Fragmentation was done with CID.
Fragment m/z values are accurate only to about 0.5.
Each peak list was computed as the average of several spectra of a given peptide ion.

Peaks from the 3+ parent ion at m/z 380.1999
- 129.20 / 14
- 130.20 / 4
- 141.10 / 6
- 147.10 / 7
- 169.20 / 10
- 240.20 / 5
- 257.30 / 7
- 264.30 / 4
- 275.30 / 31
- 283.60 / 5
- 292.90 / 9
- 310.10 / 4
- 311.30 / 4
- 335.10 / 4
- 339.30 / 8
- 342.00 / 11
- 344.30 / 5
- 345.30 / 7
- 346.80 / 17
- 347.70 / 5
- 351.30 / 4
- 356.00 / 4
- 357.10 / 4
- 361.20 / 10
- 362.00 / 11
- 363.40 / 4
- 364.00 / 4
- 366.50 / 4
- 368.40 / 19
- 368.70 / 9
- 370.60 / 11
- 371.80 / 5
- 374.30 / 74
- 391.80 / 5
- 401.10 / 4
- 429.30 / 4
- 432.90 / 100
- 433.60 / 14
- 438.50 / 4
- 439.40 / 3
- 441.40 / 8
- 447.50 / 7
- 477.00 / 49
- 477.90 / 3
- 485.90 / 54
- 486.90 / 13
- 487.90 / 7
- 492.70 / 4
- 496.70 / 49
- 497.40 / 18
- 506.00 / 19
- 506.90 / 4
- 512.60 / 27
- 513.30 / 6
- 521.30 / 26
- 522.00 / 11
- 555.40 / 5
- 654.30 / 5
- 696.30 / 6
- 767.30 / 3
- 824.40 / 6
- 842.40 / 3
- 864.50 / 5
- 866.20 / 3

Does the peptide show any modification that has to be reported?
None to report.

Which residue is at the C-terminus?
K, that is, lysine.

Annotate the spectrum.
y1 +K	147.10
y2 +K	275.30
y5^2 +HGD	292.90
y9^2	485.90
y10^2 +A	521.30
b2 +PA	169.20
b3 +A	240.20
b4 +V	339.30
b6 +SE	555.40
b7^2 +H	346.80
b9 +GD	864.50
b9^2	432.90
b10^2 +K	496.70
y1-18	129.20
y2-18	257.30
y4-18	429.30
y9-18^2	477.00
y10-18^2	512.60
a2	141.10
prec-18^3	374.30

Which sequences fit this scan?
1. PAAVSEHGDKK, probability 99%